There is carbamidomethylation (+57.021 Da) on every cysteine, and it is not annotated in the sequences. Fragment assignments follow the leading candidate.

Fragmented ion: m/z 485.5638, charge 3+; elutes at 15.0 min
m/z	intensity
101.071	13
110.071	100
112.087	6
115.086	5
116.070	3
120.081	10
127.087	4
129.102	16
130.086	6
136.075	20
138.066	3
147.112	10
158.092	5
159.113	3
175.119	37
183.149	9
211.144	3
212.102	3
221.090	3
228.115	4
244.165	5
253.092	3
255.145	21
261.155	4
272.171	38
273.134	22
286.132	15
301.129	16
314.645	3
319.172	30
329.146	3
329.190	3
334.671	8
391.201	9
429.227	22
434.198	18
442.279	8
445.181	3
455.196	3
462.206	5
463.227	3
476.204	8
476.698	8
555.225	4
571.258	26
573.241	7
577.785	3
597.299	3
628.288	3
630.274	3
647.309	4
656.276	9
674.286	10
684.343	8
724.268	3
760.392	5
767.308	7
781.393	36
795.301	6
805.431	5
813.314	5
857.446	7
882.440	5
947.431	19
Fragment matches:
mz,ion
175.119,y1 +R
319.172,y3 +GS
434.198,y4 +D
571.258,y5 +H
286.132,y5²⁺
684.343,y6 +L
781.393,y7 +P
391.201,y7²⁺
882.440,y8 +T
577.785,y11²⁺ +GSQ
301.129,b2 +HY
445.181,b4 +GS
573.241,b5 +Q
674.286,b6 +T
158.092,y1-NH3
555.225,b5-H2O
656.276,b6-H2O
273.134,a2
183.149,int. PL-CO
211.144,int. PL
221.090,int. YG
253.092,int. HD
463.227,int. PLHD
101.071,imm Q
110.071,imm H
112.087,imm R-NH3
136.075,imm Y
Peptide call: HYGSQTPLHDGSR
Confidence in the match: very high, 99%
Chemical formula: C61H91N21O21 | Theoretical neutral mass: 1453.6698 Da | Share of listed intensity explained: 60% | Bonds covered: 9 of 12 | Protein: Transcription elongation factor SPT5 (SUPT5H, O00267) | Position in protein: 801-813 | Order not fixed by the main ion series: H1-Y2, G3-S4, G11-S12

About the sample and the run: organism=Homo sapiens. Sample details: run type: fraction series; strain: MHCC97H; material: cells; health: hepatocellular carcinoma; method: Q Exactive, data-dependent LC-MS/MS. Ions fragmented via HCD.